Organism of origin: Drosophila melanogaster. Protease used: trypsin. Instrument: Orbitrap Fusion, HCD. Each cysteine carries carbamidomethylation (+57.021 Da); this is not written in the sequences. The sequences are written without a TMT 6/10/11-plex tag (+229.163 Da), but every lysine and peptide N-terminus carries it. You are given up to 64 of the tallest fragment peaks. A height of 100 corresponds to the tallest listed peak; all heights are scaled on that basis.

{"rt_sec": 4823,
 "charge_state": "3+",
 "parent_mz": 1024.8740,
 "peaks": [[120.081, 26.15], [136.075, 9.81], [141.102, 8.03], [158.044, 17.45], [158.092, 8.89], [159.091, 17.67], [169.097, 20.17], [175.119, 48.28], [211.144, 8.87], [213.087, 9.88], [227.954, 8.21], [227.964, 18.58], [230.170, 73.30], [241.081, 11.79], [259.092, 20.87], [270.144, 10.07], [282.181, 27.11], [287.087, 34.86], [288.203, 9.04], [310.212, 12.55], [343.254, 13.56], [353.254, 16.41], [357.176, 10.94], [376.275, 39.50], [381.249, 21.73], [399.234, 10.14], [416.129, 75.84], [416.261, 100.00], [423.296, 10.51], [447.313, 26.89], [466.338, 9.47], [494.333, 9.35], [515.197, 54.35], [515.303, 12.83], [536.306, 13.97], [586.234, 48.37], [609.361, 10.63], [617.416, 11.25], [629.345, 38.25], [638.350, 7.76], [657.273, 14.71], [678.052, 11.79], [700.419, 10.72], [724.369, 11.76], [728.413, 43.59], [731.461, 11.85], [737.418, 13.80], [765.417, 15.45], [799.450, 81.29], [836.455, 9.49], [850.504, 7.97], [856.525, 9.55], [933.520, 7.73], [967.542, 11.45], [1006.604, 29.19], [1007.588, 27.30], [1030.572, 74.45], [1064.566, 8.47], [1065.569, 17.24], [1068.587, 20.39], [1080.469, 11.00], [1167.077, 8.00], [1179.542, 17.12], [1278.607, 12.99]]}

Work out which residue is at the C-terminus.
Residue: lysine (K).

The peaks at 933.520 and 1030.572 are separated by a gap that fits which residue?
They sit 97.052 apart, and that matches proline (P) (residue mass 97.053).

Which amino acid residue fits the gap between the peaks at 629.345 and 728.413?
It works out to 99.068, which fits valine (V) (residue mass 99.068).

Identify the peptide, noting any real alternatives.
#1 DAVNVAPATPSFSWEQLPSDNGLAK [firm, 99%]

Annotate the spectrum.
120.081 is Imm-F | 159.091 is Imm-W | 230.170 is whole tag | 270.144 is internal-PAT | 357.176 is internal-ATPS | 376.275 is y1 | 447.313 is y2 | 515.303 is b3 | 617.416 is y4 | 629.345 is b4 | 700.419 is a5 | 728.413 is b5 | 731.461 is y5 | 799.450 is b6 | 933.520 is y7 | 967.542 is b8 | 1030.572 is y8 | 1068.587 is b9

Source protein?
Neuroglian (Nrg, P20241), residues 1016 to 1040 (not unique: other genes encoding it, 1).

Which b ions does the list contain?
b3, b4, b5, b6, b8 and b9.

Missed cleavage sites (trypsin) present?
There are none.

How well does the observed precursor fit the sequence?
+1.0 ppm, based on a calculated m/z of 1024.8729.